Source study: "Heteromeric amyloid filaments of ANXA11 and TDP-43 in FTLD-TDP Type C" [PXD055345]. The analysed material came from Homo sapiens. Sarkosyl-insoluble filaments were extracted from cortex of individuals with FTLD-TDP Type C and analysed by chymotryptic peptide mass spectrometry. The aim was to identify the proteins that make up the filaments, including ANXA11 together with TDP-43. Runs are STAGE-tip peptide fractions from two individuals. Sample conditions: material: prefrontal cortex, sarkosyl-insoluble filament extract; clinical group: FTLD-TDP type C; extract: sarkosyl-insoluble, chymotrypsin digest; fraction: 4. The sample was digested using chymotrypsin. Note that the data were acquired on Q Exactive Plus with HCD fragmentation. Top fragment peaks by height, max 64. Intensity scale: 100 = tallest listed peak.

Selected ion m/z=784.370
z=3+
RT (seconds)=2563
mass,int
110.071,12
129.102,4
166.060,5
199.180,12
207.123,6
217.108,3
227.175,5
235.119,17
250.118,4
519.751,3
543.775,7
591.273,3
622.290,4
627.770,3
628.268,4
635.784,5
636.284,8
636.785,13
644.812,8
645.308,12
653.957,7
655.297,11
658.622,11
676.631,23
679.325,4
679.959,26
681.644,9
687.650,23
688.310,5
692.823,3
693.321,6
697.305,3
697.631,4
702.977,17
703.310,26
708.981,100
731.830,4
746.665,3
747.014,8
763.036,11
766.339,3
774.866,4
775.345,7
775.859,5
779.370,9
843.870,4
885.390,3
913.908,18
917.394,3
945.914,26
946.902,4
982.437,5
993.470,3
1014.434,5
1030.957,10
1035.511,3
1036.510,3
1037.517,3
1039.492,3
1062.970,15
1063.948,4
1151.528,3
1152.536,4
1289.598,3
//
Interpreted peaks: y9^2+ = 543.775, y14^2+ = 779.370, y15^2+ = 843.870, y16^2+ = 917.394, y17^2+ = 945.914, y18^2+ = 1014.434, y18^3+ = 676.631, y19^2+ = 1062.970, y19^3+ = 708.981, b2 = 227.175, b9 = 982.437, y17-CH4SO^2+ = 913.908, b13-H2O^2+ = 692.823, a2 = 199.180, precursor-CH4SO^3+ = 763.036, imm. H = 110.071
ID: LLPHGM[Oxidation]EGMGPEHSSARPERF, probability 85%
Modified residues: oxidation on M6
Chemical formula: C100H155N31O31S2
Calculated monoisotopic mass: 2350.0947 Da
Backbone bonds with an ion: 8 of 20
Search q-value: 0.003
Precursor neutral mass: 2350.088 Da